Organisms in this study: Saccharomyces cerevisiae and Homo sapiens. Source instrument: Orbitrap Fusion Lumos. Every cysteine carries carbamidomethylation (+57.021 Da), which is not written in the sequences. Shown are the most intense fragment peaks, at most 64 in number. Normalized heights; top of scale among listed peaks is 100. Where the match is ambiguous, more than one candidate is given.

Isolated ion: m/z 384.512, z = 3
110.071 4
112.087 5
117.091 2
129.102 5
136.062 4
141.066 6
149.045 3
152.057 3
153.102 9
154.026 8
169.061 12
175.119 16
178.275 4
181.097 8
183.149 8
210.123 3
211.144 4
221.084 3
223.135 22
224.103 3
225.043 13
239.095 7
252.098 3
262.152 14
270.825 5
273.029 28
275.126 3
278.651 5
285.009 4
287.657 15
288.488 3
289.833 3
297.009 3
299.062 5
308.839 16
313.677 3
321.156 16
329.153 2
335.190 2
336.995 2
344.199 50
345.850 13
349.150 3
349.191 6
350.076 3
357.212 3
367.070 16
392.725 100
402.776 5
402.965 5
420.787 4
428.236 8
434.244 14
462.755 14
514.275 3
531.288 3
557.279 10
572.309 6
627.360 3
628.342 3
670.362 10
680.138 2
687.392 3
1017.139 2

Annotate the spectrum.
175.12 [y1], 223.14 [y3++], 287.66 [y4++], 687.39 [y5], 344.20 [y5++], 392.73 [y6++], 262.15 [y6+++], 428.24 [y3-NH3], 557.28 [y4-NH3], 278.65 [y4-H2O++], 670.36 [y5-NH3], 335.19 [y5-H2O++], 434.24 [y7-H3PO4++], 462.76 [y8-H3PO4++], 169.06 [b2-H2O], 350.08 [b3-H2O], 183.15 [int PL-CO], 211.14 [int PL], 112.09 [imm. R-NH3]

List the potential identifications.
EGT(+79.97)PLENRR, near certain